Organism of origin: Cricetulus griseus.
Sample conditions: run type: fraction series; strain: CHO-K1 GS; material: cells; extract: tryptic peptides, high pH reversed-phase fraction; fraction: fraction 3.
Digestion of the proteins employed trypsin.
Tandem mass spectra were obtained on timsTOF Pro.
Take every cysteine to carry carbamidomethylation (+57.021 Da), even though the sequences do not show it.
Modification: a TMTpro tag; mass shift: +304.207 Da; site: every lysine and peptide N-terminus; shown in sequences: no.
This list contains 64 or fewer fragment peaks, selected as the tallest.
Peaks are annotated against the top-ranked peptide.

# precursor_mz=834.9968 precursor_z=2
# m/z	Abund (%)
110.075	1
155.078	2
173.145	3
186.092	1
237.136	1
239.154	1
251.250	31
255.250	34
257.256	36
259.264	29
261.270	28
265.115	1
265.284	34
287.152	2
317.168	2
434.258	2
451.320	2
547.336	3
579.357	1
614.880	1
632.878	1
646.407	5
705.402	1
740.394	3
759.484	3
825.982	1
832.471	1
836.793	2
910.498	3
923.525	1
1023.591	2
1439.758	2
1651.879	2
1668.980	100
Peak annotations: 434.258 b1, 451.320 y1, 547.336 b2, 646.407 b3, 740.394 y3, 759.484 b4, 825.982 parent-18^2, 910.498 y5, 1023.591 y6, 1668.980 parent
Assignment: ELVLGLCEK
Assignment confidence: 90%
Other possibilities: none
PTMs: only the fixed ones; Precursor mass error: +0.8 ppm; Cleavages seen: 6 of 8; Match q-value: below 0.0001